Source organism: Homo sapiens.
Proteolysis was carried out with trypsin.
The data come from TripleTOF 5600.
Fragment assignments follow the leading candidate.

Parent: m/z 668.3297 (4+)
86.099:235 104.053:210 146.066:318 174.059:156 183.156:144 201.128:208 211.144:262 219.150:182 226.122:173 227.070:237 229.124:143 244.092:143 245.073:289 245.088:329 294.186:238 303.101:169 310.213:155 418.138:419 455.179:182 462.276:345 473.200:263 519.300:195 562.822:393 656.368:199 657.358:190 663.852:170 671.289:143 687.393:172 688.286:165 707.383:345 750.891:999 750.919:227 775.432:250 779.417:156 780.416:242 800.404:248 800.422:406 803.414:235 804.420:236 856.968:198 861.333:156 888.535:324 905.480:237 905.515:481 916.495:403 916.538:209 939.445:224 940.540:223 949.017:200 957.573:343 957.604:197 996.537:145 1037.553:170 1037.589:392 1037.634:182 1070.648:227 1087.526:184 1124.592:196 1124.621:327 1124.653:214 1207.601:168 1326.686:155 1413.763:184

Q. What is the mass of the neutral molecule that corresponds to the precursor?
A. 2669.290 Da, where the mass equals 4 times (m/z − 1.00728).

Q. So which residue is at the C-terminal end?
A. Lysine, symbol K.

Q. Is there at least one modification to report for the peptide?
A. Yes. On the peptide: acetylation on the N-terminus.

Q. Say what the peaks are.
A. 294.186: y2 +FK | 462.276: y4 +PA | 687.393: y6 +PQ | 940.540: y8 +PR | 1037.589: y9 +P | 519.300: y9++ | 1124.621: y10 +S | 562.822: y10++ | 1326.686: y12 +SD | 663.852: y12++ | 800.404: y15++ +VSS | 856.968: y16++ +L | 905.480: y17++ +P | 174.059: b1 +[Acetyl]-M | 303.101: b2 +E | 861.333: b7 | 146.066: a1 | 310.213: internal-PLV | 86.099: L/I immonium | 104.053: M immonium

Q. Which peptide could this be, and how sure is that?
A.
#1 [Acetyl]-MEDLDQSPLVSSSDSPPRPQPAFK (prob. 0.99)

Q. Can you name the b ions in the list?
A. b1, b2 and b7.